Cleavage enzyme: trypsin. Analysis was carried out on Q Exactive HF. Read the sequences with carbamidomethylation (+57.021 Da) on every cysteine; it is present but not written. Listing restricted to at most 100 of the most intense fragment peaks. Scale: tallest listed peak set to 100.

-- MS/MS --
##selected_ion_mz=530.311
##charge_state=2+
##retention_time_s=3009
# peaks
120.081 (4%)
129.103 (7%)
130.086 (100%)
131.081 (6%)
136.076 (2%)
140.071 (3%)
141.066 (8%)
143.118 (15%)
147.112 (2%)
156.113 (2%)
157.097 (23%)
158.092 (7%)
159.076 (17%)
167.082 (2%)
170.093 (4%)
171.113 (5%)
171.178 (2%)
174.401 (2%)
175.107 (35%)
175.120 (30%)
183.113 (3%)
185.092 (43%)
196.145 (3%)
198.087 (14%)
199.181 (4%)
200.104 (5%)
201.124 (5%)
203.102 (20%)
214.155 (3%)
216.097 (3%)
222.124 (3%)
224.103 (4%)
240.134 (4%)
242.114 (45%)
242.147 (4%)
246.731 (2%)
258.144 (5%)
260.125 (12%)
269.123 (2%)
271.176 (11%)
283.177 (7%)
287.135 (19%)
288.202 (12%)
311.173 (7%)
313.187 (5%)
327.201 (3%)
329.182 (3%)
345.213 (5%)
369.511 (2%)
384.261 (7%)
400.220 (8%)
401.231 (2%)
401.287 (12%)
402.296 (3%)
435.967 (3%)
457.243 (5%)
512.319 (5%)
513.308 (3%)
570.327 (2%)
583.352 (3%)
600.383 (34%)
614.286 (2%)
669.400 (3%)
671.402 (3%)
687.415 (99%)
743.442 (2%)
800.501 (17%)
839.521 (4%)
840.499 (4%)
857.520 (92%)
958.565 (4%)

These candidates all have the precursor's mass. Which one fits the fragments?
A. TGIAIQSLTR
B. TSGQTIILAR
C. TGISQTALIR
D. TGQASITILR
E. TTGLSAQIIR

Chosen: E (TTGLSAQIIR).

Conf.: 0.99
Peak assignments:
y6: 687.415
y8: 857.520
b3-H2O: 242.114
b2-H2O: 185.092
a2: 175.107
y5: 600.383
y1: 175.120
b2: 203.102
int SAQ: 287.135
y7: 800.501
int TG: 159.076
int GL-CO: 143.118
b3: 260.125
y3: 401.287
y2: 288.202
y2-NH3: 271.176
int TG-H2O: 141.066
int LSAQ: 400.220
y1-NH3: 158.092
y3-NH3: 384.261
int TG-CO: 131.081
int AQ: 200.104
int AQI: 313.187
int GL: 171.113
int LS: 201.124
y4-NH3: 512.319
int GLS: 258.144
y9: 958.565
int GLS-H2O: 240.134
y8-NH3: 840.499
int QI: 242.147
int QI-CO: 214.155
y6-H2O: 669.400
int GLSA: 329.182
y5-NH3: 583.352
int LS-H2O: 183.113
int SAQ-H2O: 269.123